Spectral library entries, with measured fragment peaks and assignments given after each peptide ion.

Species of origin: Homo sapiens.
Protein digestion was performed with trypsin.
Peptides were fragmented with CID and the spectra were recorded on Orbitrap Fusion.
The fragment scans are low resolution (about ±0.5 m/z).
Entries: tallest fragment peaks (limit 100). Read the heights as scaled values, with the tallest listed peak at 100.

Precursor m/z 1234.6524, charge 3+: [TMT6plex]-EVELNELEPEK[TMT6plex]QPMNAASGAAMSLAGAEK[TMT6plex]
m/z: 376.34 Int.: 14 [y1]
m/z: 505.34 Int.: 25 [y2]
m/z: 633.37 Int.: 28 [y4]
m/z: 700.45 Int.: 20 [b4]
m/z: 704.39 Int.: 20 [y5]
m/z: 772.33 Int.: 12
m/z: 884.90 Int.: 26
m/z: 885.53 Int.: 29
m/z: 894.20 Int.: 23
m/z: 904.62 Int.: 51 [y7]
m/z: 905.58 Int.: 20 [y7 iso1]
m/z: 940.79 Int.: 18
m/z: 942.66 Int.: 12
m/z: 943.48 Int.: 39 [b6]
m/z: 944.44 Int.: 16 [b6 iso1]
m/z: 949.24 Int.: 57 [b12 2+]
m/z: 978.10 Int.: 16
m/z: 1000.69 Int.: 12
m/z: 1032.16 Int.: 28
m/z: 1035.61 Int.: 23 [y8]
m/z: 1044.83 Int.: 14
m/z: 1051.68 Int.: 12
m/z: 1056.35 Int.: 53
m/z: 1057.79 Int.: 31
m/z: 1063.48 Int.: 10 [b14 2+]
m/z: 1107.54 Int.: 11
m/z: 1120.69 Int.: 16
m/z: 1125.56 Int.: 11
m/z: 1146.11 Int.: 39 [y19 2+]
m/z: 1147.04 Int.: 42
m/z: 1156.34 Int.: 33
m/z: 1158.30 Int.: 23
m/z: 1159.16 Int.: 16
m/z: 1168.85 Int.: 13
m/z: 1171.20 Int.: 15
m/z: 1176.30 Int.: 13
m/z: 1177.49 Int.: 26
m/z: 1183.42 Int.: 27
m/z: 1185.74 Int.: 91 [b8]
m/z: 1186.65 Int.: 100
m/z: 1187.83 Int.: 17
m/z: 1191.55 Int.: 66 [b17 2+]
m/z: 1201.06 Int.: 13
m/z: 1207.71 Int.: 30
m/z: 1209.77 Int.: 35
m/z: 1247.34 Int.: 11
m/z: 1250.23 Int.: 29
m/z: 1251.04 Int.: 25
m/z: 1253.16 Int.: 23
m/z: 1259.17 Int.: 56 [y21 2+]
m/z: 1259.98 Int.: 69
m/z: 1260.87 Int.: 16
m/z: 1267.38 Int.: 12
m/z: 1298.52 Int.: 29
m/z: 1299.27 Int.: 35
m/z: 1314.98 Int.: 21
m/z: 1315.73 Int.: 15
m/z: 1319.20 Int.: 12
m/z: 1321.83 Int.: 52 [y12]
m/z: 1324.23 Int.: 15
m/z: 1325.92 Int.: 17
m/z: 1331.29 Int.: 14
m/z: 1334.44 Int.: 51 [b21 2+]
m/z: 1347.33 Int.: 16
m/z: 1366.16 Int.: 18
m/z: 1392.86 Int.: 32 [y13]
m/z: 1393.83 Int.: 23
m/z: 1399.95 Int.: 30 [b22 2+]
m/z: 1401.45 Int.: 19
m/z: 1412.00 Int.: 27
m/z: 1414.85 Int.: 24
m/z: 1425.89 Int.: 20
m/z: 1427.66 Int.: 13
m/z: 1435.00 Int.: 14
m/z: 1445.80 Int.: 14
m/z: 1461.55 Int.: 34
m/z: 1463.83 Int.: 13 [y14]
m/z: 1482.11 Int.: 16
m/z: 1491.52 Int.: 19
m/z: 1495.58 Int.: 11
m/z: 1536.01 Int.: 37
m/z: 1538.12 Int.: 15
m/z: 1558.57 Int.: 18 [y26 2+]
m/z: 1564.72 Int.: 16
m/z: 1575.98 Int.: 13
m/z: 1583.90 Int.: 20
m/z: 1584.77 Int.: 16
m/z: 1599.68 Int.: 21 [b27 2+]
m/z: 1609.55 Int.: 15
m/z: 1613.81 Int.: 21
m/z: 1623.56 Int.: 21
m/z: 1651.63 Int.: 15
m/z: 1664.08 Int.: 17
m/z: 1665.62 Int.: 14
m/z: 1691.08 Int.: 14
m/z: 1701.90 Int.: 13
m/z: 1736.82 Int.: 20
m/z: 1806.02 Int.: 29 [y17]
m/z: 1806.97 Int.: 23 [y17 iso1]
m/z: 1815.99 Int.: 12
Match confidence: 99%